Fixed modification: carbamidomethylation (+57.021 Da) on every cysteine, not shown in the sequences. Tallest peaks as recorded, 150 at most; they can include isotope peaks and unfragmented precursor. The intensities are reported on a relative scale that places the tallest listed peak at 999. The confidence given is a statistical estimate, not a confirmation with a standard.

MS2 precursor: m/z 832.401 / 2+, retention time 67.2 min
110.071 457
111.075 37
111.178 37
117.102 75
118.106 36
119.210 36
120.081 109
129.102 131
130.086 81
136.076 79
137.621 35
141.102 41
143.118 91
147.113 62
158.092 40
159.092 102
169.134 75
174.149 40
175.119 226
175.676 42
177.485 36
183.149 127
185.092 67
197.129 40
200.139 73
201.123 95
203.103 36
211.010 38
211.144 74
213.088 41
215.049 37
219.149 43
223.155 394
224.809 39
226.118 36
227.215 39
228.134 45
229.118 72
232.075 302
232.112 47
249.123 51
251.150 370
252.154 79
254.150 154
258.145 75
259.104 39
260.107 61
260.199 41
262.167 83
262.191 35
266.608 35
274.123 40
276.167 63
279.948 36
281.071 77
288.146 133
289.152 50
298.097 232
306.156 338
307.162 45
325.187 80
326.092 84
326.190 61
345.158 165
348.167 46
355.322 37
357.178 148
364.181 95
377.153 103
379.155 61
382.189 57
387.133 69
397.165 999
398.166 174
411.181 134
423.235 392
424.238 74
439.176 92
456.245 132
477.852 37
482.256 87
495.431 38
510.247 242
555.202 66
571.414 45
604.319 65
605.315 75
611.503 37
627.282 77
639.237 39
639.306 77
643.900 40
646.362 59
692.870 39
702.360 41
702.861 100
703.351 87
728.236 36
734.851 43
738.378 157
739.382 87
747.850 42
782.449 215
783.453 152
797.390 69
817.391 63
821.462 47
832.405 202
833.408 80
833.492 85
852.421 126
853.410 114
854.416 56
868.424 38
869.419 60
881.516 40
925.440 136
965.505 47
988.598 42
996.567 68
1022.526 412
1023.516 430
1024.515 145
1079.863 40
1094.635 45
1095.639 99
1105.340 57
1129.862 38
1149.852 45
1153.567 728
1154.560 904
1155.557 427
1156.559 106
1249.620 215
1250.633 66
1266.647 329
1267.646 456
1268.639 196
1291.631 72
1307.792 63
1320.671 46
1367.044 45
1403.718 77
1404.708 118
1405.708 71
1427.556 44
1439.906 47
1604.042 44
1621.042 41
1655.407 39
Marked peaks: 175.119 is y1, 276.167 is y2, 423.235 is y3, 639.306 is y5, 738.378 is y6, 852.421 is y7, 965.505 is y8, 1022.526 is y9, 1153.567 is y10, 1266.647 is y11, 1403.718 is y12, 702.360 is y12++, 260.107 is b2, 397.165 is b3, 510.247 is b4, 925.440 is b8, 158.092 is y1-NH3, 1249.620 is y11-NH3, 379.155 is b3-H2O, 232.112 is a2, 482.256 is a4, 382.189 is internal HLM, 411.181 is internal CHL, 110.071 is Imm-H, 120.081 is Imm-F, 111.075 is Imm-H M+1, 398.166 is b3 M+1, 424.238 is y3 M+1, 702.861 is y12++ M+1, 739.382 is y6 M+1, 1154.560 is y10 M+1, 1155.557 is y10 M+2, 1156.559 is y10 M+3, 1250.633 is y11-NH3 M+1, 1267.646 is y11 M+1, 1268.639 is y11 M+2
Peptide: VCHLMGINVTDFTR at M+1
Confidence: likely
Also possible: VCHLMGIN(deam)VTDFTR (long shot)
Deamidation and a 13C precursor both add about 1 Da.
Protein: Myosin-11 (MYH11, P35749)
Position in protein: 381-394
Species: Homo sapiens

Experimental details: Species of origin: Homo sapiens. Sample conditions: clinical group: histologically normal; time: adult; material: colon; extract: basic reversed-phase peptide fractionation; method: basic reversed-phase fractionation, LTQ Orbitrap Elite; fraction: 19. Proteolysis: trypsin. The method of fragmentation was HCD.